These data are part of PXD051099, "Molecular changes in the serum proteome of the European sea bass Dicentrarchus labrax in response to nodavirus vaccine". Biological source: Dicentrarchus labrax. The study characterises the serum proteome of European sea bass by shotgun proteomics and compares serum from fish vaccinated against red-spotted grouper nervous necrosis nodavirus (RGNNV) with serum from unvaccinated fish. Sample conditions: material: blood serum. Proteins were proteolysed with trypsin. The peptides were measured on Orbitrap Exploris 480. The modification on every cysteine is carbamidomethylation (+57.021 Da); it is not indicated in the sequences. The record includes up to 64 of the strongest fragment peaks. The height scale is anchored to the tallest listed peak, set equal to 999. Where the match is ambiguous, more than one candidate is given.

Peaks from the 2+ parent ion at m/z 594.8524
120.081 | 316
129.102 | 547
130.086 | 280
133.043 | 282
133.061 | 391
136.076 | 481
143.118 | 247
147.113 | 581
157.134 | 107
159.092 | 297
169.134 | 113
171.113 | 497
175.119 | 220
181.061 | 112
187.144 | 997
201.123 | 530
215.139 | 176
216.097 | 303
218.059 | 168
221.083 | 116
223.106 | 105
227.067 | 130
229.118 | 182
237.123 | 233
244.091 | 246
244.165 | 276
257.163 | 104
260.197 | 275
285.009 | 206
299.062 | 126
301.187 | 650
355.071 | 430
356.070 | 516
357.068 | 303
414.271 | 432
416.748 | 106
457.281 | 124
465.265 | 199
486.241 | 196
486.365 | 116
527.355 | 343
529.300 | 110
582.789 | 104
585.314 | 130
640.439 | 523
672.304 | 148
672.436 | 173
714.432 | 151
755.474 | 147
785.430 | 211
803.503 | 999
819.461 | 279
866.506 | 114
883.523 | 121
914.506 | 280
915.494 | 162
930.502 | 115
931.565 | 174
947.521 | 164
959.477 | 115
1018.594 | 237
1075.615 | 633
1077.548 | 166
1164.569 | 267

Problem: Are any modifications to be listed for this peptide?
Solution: No, none to report.

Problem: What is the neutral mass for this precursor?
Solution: 1187.690 Da, the result of (m/z minus 1.00728) times 2.

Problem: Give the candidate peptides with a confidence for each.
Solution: LGSQYLIIGPK
How sure: near certain

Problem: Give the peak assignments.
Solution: 129.10 = y1-H2O, 130.09 = y1-NH3, 136.08 = immonium Y, 143.12 = a2, 147.11 = y1, 171.11 = b2, 244.17 = y2, 301.19 = y3, 414.27 = y4, 527.36 = y5, 529.30 = y10-H2O++, 640.44 = y6, 803.50 = y7, 931.57 = y8, 1018.59 = y9, 1075.62 = y10
Likely also present: TLCGWSYELSVHSSR (3+), giving 175.12 = y1, 215.14 = b2, 486.24 = y4, 585.31 = y5, 785.43 = y7, 1164.57 = y10